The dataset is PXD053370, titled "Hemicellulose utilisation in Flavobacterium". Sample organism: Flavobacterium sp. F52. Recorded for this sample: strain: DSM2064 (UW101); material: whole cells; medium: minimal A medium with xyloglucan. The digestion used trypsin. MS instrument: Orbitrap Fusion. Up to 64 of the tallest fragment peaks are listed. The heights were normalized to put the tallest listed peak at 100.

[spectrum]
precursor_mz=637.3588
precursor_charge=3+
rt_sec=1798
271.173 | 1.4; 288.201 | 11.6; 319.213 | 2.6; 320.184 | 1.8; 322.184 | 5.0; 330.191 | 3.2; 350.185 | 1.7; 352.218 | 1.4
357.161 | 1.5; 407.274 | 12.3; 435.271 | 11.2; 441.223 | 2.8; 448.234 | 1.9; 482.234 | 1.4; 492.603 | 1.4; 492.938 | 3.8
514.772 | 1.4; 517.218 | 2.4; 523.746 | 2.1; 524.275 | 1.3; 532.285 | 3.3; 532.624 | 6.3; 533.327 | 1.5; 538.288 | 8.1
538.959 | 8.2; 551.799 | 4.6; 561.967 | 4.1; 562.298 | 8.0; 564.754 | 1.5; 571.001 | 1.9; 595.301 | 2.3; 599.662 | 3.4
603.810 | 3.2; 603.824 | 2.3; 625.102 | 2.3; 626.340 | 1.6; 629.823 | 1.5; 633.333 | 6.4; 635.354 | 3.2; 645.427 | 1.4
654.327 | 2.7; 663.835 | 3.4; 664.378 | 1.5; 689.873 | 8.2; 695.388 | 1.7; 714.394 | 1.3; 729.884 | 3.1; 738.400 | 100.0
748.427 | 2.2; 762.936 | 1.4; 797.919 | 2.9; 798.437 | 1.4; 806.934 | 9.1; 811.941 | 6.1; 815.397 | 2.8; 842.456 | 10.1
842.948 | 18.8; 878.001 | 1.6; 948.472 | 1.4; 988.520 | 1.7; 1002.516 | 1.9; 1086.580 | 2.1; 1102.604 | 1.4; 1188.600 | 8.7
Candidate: ILAHPLYPYSVRPDLR (0.90)
Chemical formula: C90H140N24O22
Theoretical neutral mass: 1909.0574 Da
Error: -1.5 ppm
Share of listed intensity explained: 64%
Backbone bonds with an ion: 8 of 15
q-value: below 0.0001
Neutral mass: 1909.055 Da
Annotated peaks: 288.20 [y2], 1102.60 [y9], 551.80 [y9 2+], 633.33 [y10 2+], 689.87 [y11 2+], 738.40 [y12 2+], 806.93 [y13 2+], 538.29 [y13 3+], 842.46 [y14 2+], 561.97 [y14 3+], 599.66 [y15 3+], 435.27 [b4], 811.94 [b14 2+], 271.17 [y2-NH3], 320.18 [y5-NH3 2+], 988.52 [y8-NH3], 729.88 [y12-NH3 2+], 797.92 [y13-H2O 2+], 407.27 [a4], 322.18 [int LAH], 562.30 [y14 3+ 13C]